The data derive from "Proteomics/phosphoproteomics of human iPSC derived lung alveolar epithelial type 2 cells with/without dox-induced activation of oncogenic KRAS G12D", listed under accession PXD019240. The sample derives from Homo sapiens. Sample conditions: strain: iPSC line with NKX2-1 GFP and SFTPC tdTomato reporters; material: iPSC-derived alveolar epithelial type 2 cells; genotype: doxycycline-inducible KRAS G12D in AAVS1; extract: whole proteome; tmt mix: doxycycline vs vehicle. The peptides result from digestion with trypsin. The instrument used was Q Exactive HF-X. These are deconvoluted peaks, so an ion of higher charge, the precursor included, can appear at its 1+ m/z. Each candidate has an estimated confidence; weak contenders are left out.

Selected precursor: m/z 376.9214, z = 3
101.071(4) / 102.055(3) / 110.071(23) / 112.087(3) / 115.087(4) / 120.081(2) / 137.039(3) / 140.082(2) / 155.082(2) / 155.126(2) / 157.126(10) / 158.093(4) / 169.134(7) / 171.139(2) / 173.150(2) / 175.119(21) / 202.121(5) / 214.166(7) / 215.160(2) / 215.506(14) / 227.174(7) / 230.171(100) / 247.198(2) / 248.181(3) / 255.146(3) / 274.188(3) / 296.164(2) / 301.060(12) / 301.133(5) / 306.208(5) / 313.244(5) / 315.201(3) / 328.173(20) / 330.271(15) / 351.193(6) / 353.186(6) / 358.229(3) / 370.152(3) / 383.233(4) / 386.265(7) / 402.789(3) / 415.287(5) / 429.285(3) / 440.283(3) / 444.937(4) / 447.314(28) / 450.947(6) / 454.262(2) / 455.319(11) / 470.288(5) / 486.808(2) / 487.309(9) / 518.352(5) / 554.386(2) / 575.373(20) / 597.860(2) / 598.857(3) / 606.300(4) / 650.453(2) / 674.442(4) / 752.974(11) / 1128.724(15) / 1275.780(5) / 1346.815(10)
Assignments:
447.314 y2 +AK[+229.1629]
518.352 y3 +A
575.373 y4 +G
674.442 y5 +V
455.319 b2 +K[+229.1629]P
554.386 b3 +V
306.208 b4++ +G
330.271 a1
230.171 tag ion
Top hit: K[+229.1629]PVGAAK[+229.1629], 55%
Observed mass: 1127.742 Da